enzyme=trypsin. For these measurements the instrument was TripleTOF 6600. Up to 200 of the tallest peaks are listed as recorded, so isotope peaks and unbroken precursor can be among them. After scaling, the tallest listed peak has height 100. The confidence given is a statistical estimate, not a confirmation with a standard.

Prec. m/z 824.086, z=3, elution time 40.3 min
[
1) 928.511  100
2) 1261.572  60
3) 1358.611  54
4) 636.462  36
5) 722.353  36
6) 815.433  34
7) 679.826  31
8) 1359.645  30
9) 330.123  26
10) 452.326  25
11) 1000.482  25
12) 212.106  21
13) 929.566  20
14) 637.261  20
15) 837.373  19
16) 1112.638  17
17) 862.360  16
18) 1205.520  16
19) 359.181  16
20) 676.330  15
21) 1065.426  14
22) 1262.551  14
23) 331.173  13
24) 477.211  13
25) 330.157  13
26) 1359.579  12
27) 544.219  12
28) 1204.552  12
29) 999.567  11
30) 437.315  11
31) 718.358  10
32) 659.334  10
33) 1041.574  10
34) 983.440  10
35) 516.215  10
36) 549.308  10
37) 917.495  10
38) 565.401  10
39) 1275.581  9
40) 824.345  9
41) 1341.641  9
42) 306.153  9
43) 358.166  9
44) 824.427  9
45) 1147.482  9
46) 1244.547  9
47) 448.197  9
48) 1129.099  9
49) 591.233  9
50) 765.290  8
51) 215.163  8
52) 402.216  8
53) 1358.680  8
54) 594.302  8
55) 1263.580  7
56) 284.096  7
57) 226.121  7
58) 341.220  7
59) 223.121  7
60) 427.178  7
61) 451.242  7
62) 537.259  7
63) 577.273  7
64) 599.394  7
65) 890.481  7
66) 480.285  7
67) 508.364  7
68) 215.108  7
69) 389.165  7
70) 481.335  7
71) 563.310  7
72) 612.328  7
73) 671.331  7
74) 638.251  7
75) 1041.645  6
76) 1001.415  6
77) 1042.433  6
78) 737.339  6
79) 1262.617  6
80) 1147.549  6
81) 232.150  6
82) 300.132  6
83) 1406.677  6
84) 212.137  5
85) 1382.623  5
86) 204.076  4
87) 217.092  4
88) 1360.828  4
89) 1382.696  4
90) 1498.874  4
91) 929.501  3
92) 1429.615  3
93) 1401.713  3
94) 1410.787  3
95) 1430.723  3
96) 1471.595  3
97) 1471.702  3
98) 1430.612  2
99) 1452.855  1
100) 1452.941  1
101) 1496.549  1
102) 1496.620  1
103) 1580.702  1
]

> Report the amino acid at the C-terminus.
K (lysine).

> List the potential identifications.
DVDFKPLIIAPGGFYDQNWFK
Estimated confidence: very high

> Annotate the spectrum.
y4 594.302, y5 722.353, y6 837.373, y7 1000.482, y8 1147.549, y9 1204.552, y10 1261.572, y11 1358.611, y11²⁺ 679.826, y12 1429.615, b2 215.108, b3 330.123, b4 477.211, b7 815.433, b8 928.511, b9 1041.574, b10 1112.638, y4-NH3 577.273, y7-NH3 983.440, y10-NH3 1244.547, y11-NH3 1341.641, internal PGG 212.106, internal APG 226.121, internal PLII 437.315, internal NWF 448.197, internal KPLI 452.326, internal DQNW 544.219, internal PGGFYD 637.261, b8 isotope 929.501, y12 isotope 1430.612